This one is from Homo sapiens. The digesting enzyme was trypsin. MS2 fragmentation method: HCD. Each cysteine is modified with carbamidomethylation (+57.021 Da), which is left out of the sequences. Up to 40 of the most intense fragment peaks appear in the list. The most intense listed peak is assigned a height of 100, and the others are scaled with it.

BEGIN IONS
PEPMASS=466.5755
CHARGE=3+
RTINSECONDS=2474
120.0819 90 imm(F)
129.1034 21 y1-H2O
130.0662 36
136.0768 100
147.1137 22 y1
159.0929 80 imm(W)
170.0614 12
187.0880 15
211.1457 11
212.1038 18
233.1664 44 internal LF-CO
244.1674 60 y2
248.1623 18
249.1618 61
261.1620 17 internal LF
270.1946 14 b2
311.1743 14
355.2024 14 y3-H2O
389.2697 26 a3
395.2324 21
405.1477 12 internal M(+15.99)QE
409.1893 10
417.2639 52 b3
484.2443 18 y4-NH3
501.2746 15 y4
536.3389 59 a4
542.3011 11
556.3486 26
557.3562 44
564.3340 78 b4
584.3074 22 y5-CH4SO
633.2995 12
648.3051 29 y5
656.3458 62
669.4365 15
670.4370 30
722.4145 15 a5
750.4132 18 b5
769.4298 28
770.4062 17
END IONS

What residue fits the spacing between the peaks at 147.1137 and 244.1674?
Taking the difference yields 97.0537, in agreement with proline (P), residue mass 97.0528.

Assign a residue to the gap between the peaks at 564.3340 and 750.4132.
Between the peaks lies a gap of 186.0792, matching tryptophan (W), for which the residue mass is 186.0793.

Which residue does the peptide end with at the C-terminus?
Lysine (K)

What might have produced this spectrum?
RLFFWM(+15.99)QEPK (confident, 99%)

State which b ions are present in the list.
b2, b3, b4 and b5.

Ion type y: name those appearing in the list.
y1, y2, y4 and y5.

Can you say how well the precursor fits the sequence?
Expected m/z 466.5727; deviation +6.1 ppm.

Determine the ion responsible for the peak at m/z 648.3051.
mz=648.3051; ion=y5; description=the last 5 residues (MQEPK), charge 1+